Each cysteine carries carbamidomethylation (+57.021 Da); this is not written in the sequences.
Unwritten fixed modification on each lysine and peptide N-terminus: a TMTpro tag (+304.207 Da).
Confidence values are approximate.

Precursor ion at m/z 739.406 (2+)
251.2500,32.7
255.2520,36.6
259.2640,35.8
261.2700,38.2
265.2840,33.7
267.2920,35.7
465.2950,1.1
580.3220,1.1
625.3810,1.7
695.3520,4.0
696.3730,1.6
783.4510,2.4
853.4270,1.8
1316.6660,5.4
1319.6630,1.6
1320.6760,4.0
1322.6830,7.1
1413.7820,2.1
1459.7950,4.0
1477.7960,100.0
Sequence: STSDSASSK (prob. 0.90)
Calculated monoisotopic mass: 1476.7917 Da
Explained intensity: 32%
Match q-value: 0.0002
Precursor neutral mass: 1476.797 Da
Stretches of unproven order: S1-S3, S5-A6, S7-K9
Peaks accounted for:
- 625.3810: y(3)
- 783.4510: y(5)
- 580.3220: b(3)
- 695.3520: b(4)
- 853.4270: b(6)
- 465.2950: a(2)
- 1477.7960: parent

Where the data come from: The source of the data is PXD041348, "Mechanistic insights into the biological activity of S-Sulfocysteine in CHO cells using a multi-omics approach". In terms of species, the sample is from Cricetulus griseus. Sample details: run type: fraction series; strain: CHO-K1 GS; material: cells; extract: tryptic peptides, high pH reversed-phase fraction; fraction: fraction 2. For digestion, trypsin was used. Acquisition instrument: timsTOF Pro.